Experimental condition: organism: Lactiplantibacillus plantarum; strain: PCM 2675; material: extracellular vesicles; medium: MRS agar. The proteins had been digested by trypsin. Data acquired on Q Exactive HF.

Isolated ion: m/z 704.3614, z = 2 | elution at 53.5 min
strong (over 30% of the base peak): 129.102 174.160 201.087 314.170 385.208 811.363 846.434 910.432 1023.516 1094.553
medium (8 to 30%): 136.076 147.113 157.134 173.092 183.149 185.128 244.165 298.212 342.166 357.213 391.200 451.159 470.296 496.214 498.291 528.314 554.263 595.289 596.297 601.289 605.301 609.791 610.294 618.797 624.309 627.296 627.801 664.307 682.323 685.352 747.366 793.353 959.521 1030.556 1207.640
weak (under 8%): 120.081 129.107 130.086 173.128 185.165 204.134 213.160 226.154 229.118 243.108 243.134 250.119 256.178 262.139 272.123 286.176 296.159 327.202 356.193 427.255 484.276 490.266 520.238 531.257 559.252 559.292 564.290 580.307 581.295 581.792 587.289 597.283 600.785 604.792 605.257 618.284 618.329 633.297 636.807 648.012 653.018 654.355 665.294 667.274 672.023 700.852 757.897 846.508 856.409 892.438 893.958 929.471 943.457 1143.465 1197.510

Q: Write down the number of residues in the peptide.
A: It contains 12 residues.

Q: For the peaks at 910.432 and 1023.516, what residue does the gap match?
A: The residue mass of leucine or isoleucine (L/I) is 113.084, which matches the gap of 113.084.

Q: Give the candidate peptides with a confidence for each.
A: AEIAIVEQYM[Oxidation]PK, 99%

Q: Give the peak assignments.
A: {"129.102": "y1-H2O+", "130.086": "y1-NH3+", "136.076": "imm(Y)", "147.113": "y1+", "157.134": "int IA-CO", "173.092": "a2+", "185.128": "int IA", "185.165": "int IV-CO", "201.087": "b2+", "213.160": "int IV", "226.154": "y2-H2O+", "229.118": "int VE", "243.134": "int EI", "244.165": "y2+", "286.176": "a3+", "296.159": "b3-H2O+", "298.212": "int IAI", "314.170": "b3+", "327.202": "y3-CH4SO+", "357.213": "a4+", "385.208": "b4+", "391.200": "y3+", "427.255": "int EIAI", "470.296": "a5+", "490.266": "y4-CH4SO+", "498.291": "b5+", "520.238": "int VEQY", "554.263": "y4+", "665.294": "y5-NH3+", "682.323": "y5+", "747.366": "y6-CH4SO+", "793.353": "y6-H2O+", "811.363": "y6+", "846.434": "y7-CH4SO+", "910.432": "y7+", "959.521": "y8-CH4SO+", "1023.516": "y8+", "1030.556": "y9-CH4SO+", "1094.553": "y9+", "1207.640": "y10+"}

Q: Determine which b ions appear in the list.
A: b2, b3, b4 and b5.